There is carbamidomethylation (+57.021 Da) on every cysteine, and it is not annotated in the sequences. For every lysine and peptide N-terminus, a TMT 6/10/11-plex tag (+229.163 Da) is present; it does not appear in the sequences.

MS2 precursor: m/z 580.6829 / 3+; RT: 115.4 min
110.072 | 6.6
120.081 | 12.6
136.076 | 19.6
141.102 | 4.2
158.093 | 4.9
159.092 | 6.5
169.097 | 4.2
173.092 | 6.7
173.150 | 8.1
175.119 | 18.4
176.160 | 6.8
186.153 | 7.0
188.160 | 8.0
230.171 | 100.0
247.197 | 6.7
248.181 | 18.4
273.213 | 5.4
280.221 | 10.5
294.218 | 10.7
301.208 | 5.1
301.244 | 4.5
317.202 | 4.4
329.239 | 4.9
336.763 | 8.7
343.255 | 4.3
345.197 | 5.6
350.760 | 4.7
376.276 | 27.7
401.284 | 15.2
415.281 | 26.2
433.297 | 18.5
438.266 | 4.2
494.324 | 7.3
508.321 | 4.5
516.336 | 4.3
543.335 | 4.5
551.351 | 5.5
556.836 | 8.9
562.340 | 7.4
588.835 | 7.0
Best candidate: KLEWYEGK
Reliability: high, 99%
Close rivals: none
Mods: only the fixed ones | Elemental formula: C74[13C]12H133N14[15N]3O20 | Share of listed intensity explained: 50% | Bond coverage: 7 of 7 | Organism: Emiliania huxleyi | Neutral mass: 1739.027 Da | Residues the ladder does not order: none
Annotation:
- 376.276: y1
- 433.297: y2
- 562.340: y3
- 294.218: b1++
- 350.760: b2++
- 415.281: b3++
- 508.321: b4++
- 136.076: Y immonium
- 159.092: W immonium
- 230.171: intact tag

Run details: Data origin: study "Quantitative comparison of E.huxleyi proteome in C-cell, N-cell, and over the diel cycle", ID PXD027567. Organism of origin: Emiliania huxleyi. The proteins were cleaved with trypsin. The fragmentation method was HCD, and the measurements were made on Q Exactive HF.